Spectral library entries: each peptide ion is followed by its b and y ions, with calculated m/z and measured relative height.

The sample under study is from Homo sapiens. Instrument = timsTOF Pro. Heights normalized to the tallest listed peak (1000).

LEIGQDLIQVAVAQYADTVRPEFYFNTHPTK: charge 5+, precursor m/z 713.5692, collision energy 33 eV
* Masse 345.213 Int. 640 = y3
* Masse 349.185 Int. 1000 = y6 2+
* Masse 656.325 Int. 425 = b6
* Masse 690.833 Int. 684 = y11 2+
* Masse 697.363 Int. 317 = y6
* Masse 769.409 Int. 633 = b7
* Masse 844.431 Int. 899 = y7
* Masse 868.941 Int. 827 = y14 2+
* Masse 882.493 Int. 360 = b8
* Masse 961.973 Int. 914 = y16 2+
* Masse 1010.552 Int. 597 = b9
* Masse 1043.505 Int. 813 = y17 2+
* Masse 1107.534 Int. 784 = y18 2+
* Masse 1109.620 Int. 194 = b10
* Masse 1143.053 Int. 554 = y19 2+
* Masse 1380.658 Int. 425 = y11

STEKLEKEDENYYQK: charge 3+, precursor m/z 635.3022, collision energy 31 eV
* Masse 438.235 Int. 528 = y3
* Masse 446.225 Int. 656 = b4
* Masse 559.309 Int. 744 = b5
* Masse 601.298 Int. 600 = y4
* Masse 652.304 Int. 808 = b11 2+
* Masse 688.351 Int. 1000 = b6
* Masse 715.341 Int. 448 = y5
* Masse 815.368 Int. 888 = b13 2+
* Masse 858.410 Int. 912 = y13 2+
* Masse 945.489 Int. 992 = b8
* Masse 959.411 Int. 832 = y7
* Masse 1088.453 Int. 592 = y8

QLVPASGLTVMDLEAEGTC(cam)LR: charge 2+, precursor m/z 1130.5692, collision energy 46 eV
* Masse 341.218 Int. 1000 = b3
* Masse 509.308 Int. 812 = b5
* Masse 596.340 Int. 786 = b6
* Masse 606.303 Int. 509 = y5
* Masse 653.362 Int. 472 = b7
* Masse 735.345 Int. 773 = y6
* Masse 806.383 Int. 302 = y7
* Masse 867.493 Int. 384 = b9
* Masse 1048.509 Int. 415 = y9
* Masse 1212.629 Int. 346 = b12
* Masse 1294.577 Int. 346 = y11
* Masse 1393.645 Int. 138 = y12

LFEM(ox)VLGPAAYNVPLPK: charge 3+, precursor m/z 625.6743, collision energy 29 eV
* Masse 451.261 Int. 173 = y8 2+
* Masse 454.302 Int. 301 = y4
* Masse 535.306 Int. 1000 = y10 2+
* Masse 537.238 Int. 474 = b4
* Masse 636.306 Int. 398 = b5
* Masse 667.414 Int. 955 = y6
* Masse 749.390 Int. 947 = b6
* Masse 806.412 Int. 932 = b7
* Masse 830.477 Int. 542 = y7
* Masse 901.514 Int. 729 = y8
* Masse 974.502 Int. 271 = b9
* Masse 1045.539 Int. 549 = b10
* Masse 1126.625 Int. 248 = y11